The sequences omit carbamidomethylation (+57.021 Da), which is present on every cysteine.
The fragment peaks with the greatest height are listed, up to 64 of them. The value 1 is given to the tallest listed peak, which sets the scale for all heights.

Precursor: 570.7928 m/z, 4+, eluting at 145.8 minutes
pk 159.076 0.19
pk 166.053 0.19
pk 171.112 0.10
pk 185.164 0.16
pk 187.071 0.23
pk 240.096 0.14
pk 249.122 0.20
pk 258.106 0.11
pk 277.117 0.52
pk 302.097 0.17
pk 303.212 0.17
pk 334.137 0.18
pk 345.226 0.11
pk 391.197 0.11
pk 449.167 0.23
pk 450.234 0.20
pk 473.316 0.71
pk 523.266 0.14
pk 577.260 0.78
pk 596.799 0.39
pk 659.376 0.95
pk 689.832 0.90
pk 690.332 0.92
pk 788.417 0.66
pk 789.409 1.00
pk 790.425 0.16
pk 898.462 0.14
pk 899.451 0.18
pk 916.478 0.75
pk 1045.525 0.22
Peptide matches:
#1 VLKDEGFIGEFEQEGEGIK[+27.9949]K (prob. 35%)
#2 another sequence or form (prob. 65%)
Precursor neutral mass: 2279.142 Da
Marked peaks: 473.316: y4, 659.376: y6, 788.417: y7, 916.478: y8, 1045.525: y9, 523.266: y9^2, 596.799: y10^2, 689.832: y12^2, 789.409: b7, 898.462: y8-18, 899.451: y8-17, 450.234: y8-17^2, 185.164: a2, 159.076: int. EG-28, 171.112: int. IG, 187.071: int. EG, 249.122: int. EF-28, 277.117: int. EF, 449.167: int. DEGF, 690.332: y12^2 13C

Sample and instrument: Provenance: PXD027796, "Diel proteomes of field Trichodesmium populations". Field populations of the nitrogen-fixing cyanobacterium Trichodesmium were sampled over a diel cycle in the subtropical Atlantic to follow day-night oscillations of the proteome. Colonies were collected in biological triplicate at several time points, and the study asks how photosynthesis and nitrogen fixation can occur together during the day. Experimental condition: organism: Trichodesmium; material: colonies of mixed morphology; setting: open ocean surface, subtropical Atlantic; extract: SDS protein extract, tryptic digest. The peptides result from digestion with trypsin. What were the spectra measured on? Q Exactive HF.